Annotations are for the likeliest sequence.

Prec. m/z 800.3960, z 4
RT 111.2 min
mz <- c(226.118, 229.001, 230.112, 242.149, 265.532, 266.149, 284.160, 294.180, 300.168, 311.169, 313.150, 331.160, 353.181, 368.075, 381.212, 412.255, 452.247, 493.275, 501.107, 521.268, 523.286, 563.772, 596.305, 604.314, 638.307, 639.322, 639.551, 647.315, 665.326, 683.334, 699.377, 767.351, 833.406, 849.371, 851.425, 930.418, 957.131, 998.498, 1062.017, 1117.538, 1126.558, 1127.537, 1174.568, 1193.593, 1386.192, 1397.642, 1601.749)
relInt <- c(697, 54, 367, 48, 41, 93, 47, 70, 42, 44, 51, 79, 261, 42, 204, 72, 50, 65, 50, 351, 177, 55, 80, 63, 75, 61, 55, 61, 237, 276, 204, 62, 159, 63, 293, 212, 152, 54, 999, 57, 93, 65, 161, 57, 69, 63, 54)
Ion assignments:
294.180: y2 +FK
381.212: y3 +S
452.247: y4 +A
523.286: y5 +A
638.307: y6 +D
767.351: y7 +E
930.418: y8 +Y
563.772: y10²⁺ +PV
1397.642: y13 +PSS
1062.017: y19²⁺
1174.568: y21²⁺ +PQ
1386.192: y26²⁺
230.112: b2 +TQ
331.160: b3 +T
596.305: b6 +PPA
683.334: b7 +S
851.425: b9 +PA
1117.538: y20-NH3²⁺
313.150: b3-H2O
665.326: b7-H2O
833.406: b9-H2O
226.118: int(PQ)
266.149: int(PPA)
284.160: int(SPV)
353.181: int(PPAS)
521.268: int(PPASPA)
ID: TQTPPASPAPQPTEERLPSSPVYEDAASFK (prob. 0.99)
PTMs: none
Calculated mass: 3197.5517 Da
Share of listed intensity explained: 78%
From protein: Src substrate cortactin (CTTN, A0A1D5RDP4)
Taxon: Macaca mulatta

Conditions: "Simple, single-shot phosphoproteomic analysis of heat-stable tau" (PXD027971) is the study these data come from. The study covers Macaca mulatta and Rattus norvegicus. Proteins were digested with trypsin. Tandem mass spectra were obtained on Q Exactive.